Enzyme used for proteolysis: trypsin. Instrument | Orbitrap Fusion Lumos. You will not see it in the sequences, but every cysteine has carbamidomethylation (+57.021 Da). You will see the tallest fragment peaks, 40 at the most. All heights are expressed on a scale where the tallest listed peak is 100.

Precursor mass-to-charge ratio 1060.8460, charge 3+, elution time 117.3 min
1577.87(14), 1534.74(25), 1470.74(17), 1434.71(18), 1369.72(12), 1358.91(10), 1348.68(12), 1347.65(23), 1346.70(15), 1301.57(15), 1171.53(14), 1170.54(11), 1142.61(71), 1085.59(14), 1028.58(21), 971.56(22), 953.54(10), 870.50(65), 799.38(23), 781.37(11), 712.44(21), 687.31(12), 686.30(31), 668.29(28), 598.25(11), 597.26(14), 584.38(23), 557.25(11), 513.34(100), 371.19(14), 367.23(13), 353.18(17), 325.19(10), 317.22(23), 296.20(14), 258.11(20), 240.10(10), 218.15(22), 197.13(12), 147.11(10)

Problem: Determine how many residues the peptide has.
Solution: It has 33 residues.

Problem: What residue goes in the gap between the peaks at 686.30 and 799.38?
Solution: The difference is 113.08, which corresponds to leucine or isoleucine (L/I), residue mass 113.08.

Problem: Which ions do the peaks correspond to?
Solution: 147.11 y1 +K | 218.15 y2 +A | 317.22 y3 +V | 513.34 y5 +PV | 584.38 y6 +A | 712.44 y8 +GA | 870.50 y10 +GT | 971.56 y11 +T | 1028.58 y12 +G | 1085.59 y13 +G | 1142.61 y14 +G | 1346.70 y16 +GM(ox) | 1534.74 y18 +TS | 258.11 b2 +EQ | 371.19 b3 +I | 686.30 b6 +EDA | 799.38 b7 +I | 1170.54 b11 | 1301.57 b12 +M | 953.54 y11-H2O | 240.10 b2-H2O | 353.18 b3-H2O | 597.26 b5-H2O | 668.29 b6-H2O | 781.37 b7-H2O | 197.13 int PV | 296.20 int PVV | 367.23 int APVV

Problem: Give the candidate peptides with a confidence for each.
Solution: EQIEDAIQGADMVFVTSGM(ox)GGGTGTGAAPVVAK (95%)

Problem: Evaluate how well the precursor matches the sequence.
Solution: The m/z should be 1060.8444 in theory, so the error is +1.5 ppm.

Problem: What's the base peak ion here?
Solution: mz=513.34; ion=y5; description=the last 5 residues (PVVAK), charge 1+